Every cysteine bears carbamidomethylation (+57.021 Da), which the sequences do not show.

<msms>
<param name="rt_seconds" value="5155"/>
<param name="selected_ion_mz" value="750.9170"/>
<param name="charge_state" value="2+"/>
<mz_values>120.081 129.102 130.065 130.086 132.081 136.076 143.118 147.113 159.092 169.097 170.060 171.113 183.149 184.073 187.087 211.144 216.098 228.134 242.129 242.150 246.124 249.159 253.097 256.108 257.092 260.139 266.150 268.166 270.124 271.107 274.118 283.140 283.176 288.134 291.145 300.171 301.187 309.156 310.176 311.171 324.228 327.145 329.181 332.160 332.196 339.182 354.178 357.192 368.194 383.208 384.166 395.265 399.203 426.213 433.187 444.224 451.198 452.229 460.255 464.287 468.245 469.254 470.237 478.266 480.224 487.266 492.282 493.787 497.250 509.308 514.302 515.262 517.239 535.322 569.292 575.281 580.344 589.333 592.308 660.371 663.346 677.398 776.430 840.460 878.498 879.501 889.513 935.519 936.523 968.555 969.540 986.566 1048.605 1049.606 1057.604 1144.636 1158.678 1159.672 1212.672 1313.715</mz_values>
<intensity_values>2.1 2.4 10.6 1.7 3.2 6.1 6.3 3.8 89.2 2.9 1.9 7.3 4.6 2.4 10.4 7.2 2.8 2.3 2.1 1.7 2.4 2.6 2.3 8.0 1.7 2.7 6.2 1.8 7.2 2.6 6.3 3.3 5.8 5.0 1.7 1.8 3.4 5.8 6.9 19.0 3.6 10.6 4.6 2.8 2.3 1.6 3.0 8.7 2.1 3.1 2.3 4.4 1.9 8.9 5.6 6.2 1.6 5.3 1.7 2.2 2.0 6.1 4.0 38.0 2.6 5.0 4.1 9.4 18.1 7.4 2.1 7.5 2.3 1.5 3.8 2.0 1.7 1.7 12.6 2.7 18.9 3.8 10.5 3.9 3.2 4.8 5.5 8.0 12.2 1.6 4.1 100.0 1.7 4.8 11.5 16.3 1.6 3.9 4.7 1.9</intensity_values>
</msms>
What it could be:
#1 GLWSAPLIANPAYK - firm
Modifications: none
Calculated mass: 1499.8136 Da
Explained intensity: 66%
Backbone bonds with an ion: 11 of 13
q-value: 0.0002
Protein's organism: Phaffia rhodozyma
Neutral mass: 1499.819 Da
Peak identities:
129.102,y1-H2O
130.086,y1-NH3
136.076,imm. Y
143.118,a2
147.113,y1
159.092,imm. W
169.097,int. AP
171.113,b2
183.149,int. PL-CO
211.144,int. PL
246.124,int. WS-CO
256.108,int. WS-H2O
274.118,int. WS
283.140,int. ANP
300.171,int. LW
310.176,y2
324.228,int. PLI
332.160,int. PAY
339.182,b3-H2O
354.178,int. ANPA
357.192,b3
395.265,int. APLI
426.213,b4-H2O
444.224,b4
460.255,y4-H2O
478.266,y4
487.266,a5
493.787,y9(2+)
497.250,b5-H2O
509.308,int. PLIAN
515.262,b5
575.281,y5-NH3
592.308,y5
663.346,y6
776.430,y7
889.513,y8
969.540,y9-NH3
986.566,y9
1057.604,y10
1144.636,y11

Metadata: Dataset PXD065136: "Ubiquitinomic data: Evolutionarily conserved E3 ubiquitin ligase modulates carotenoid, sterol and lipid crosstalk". Sample organism: Phaffia rhodozyma. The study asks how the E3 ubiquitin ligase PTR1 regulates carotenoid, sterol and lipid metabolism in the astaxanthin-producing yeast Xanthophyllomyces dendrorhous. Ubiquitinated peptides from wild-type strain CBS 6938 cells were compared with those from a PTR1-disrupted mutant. Sample details: strain: CBS 6938; genotype: wild type; material: cells; time: 12 h culture; extract: K-ε-GG ubiquitin remnant peptide enrichment. Cleavage enzyme: trypsin. Tandem mass spectra were obtained on Q Exactive HF-X by means of HCD fragmentation.